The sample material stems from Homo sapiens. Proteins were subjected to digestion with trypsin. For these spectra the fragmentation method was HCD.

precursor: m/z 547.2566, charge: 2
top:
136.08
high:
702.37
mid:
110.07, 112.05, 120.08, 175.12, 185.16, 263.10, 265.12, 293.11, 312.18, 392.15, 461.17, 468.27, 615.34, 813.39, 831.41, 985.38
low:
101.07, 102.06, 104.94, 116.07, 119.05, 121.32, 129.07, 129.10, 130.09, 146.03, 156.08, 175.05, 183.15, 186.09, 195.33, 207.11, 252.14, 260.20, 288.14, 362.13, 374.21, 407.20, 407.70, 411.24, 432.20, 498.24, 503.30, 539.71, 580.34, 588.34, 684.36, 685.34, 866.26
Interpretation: (ac)-GYESFGVHR (near certain, 99%)
PTMs: acetylation on the N-terminus | Theoretical neutral mass: 1092.4989 Da | Share of listed intensity explained: 80% | Backbone bonds with an ion: 7 of 8 | Source protein: 1,4-alpha-glucan-branching enzyme (GBE1, Q04446) | Taxon: Homo sapiens | Measured neutral mass: 1092.499 Da
Ions assigned:
- 175.12: y1
- 312.18: y2
- 411.24: y3
- 468.27: y4
- 615.34: y5
- 702.37: y6
- 831.41: y7
- 263.10: b2
- 392.15: b3
- 684.36: y6-H2O
- 685.34: y6-NH3
- 813.39: y7-H2O
- 407.20: y7-H2O++
- 407.70: y7-NH3++
- 461.17: b4-H2O
- 265.12: internal YE-CO
- 293.11: internal YE
- 102.06: imm. E
- 110.07: imm. H
- 120.08: imm. F
- 136.08: imm. Y